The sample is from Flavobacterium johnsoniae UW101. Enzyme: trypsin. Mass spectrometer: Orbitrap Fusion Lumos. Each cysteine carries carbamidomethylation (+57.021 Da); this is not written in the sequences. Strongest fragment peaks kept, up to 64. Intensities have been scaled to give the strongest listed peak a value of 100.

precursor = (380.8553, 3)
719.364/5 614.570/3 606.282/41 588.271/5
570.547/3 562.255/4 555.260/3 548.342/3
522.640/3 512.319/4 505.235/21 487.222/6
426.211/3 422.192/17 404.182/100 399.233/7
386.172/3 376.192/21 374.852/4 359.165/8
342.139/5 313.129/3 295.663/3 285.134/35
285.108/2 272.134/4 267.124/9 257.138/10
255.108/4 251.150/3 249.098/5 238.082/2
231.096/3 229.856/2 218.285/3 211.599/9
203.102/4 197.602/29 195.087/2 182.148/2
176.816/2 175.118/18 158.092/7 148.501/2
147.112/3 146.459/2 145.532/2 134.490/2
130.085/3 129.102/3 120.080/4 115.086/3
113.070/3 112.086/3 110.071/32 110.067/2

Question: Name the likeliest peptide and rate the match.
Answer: {"HFHITESNR": "confident, 99%"}

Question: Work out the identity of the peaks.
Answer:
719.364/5[y6] 614.570/3[?] 606.282/41[y5] 588.271/5[y5-H2O]
570.547/3[?] 562.255/4[?] 555.260/3[?] 548.342/3[?]
522.640/3[?] 512.319/4[?] 505.235/21[y4] 487.222/6[y4-H2O]
426.211/3[?] 422.192/17[b3] 404.182/100[b3-H2O] 399.233/7[?]
386.172/3[?] 376.192/21[y3] 374.852/4[prec-H2O³⁺] 359.165/8[y3-NH3]
342.139/5[?] 313.129/3[?] 295.663/3[?] 285.134/35[b2]
285.108/2[?] 272.134/4[y2-NH3] 267.124/9[b2-H2O] 257.138/10[a2]
255.108/4[?] 251.150/3[int. HI] 249.098/5[?] 238.082/2[?]
231.096/3[int. TE] 229.856/2[?] 218.285/3[?] 211.599/9[b3²⁺]
203.102/4[int. TE-CO] 197.602/29[?] 195.087/2[?] 182.148/2[?]
176.816/2[?] 175.118/18[y1] 158.092/7[y1-NH3] 148.501/2[?]
147.112/3[?] 146.459/2[?] 145.532/2[?] 134.490/2[?]
130.085/3[?] 129.102/3[?] 120.080/4[immonium F] 115.086/3[?]
113.070/3[?] 112.086/3[immonium R-NH3] 110.071/32[immonium H] 110.067/2[?]

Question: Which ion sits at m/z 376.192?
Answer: The peak at m/z 376.192 is y3: the last 3 residues (SNR), charge 1+.